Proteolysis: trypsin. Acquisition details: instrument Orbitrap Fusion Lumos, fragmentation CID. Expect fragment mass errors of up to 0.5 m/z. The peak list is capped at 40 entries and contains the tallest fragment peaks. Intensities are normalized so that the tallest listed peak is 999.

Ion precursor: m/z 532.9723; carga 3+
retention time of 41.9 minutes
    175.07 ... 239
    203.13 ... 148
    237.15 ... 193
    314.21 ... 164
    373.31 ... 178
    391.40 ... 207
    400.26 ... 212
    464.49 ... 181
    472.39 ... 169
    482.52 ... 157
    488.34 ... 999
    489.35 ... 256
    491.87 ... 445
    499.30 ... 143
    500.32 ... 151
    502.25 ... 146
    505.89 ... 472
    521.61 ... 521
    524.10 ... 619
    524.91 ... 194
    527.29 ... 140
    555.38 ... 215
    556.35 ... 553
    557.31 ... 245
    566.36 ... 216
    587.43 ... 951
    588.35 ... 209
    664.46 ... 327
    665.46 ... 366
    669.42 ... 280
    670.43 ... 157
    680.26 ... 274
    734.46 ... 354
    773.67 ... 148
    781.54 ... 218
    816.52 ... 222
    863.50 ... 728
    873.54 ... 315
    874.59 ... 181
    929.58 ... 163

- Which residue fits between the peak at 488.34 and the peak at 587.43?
  A gap of 99.09 fits valine (V), residue mass 99.07.

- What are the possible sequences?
    LRGNDLFGHVTLVR [very high]

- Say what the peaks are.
  175.07 y1
391.40 y7^2
488.34 y4
489.35 y4 isotope
505.89 b9^2
521.61 y9^2
527.29 p-H2O^3
555.38 b10^2
556.35 b5
557.31 b5 isotope
587.43 y5
588.35 y5 isotope
664.46 y12^2
669.42 b6
670.43 b6 isotope
781.54 y7
816.52 b7
873.54 b8
874.59 b8 isotope

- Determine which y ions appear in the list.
  y1, y4, y5, y7, y9 and y12.

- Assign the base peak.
  Peak at m/z 488.34, assigned y4: the last 4 residues (TLVR), charge 1+.

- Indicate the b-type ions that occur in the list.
  b5, b6, b7, b8, b9 and b10.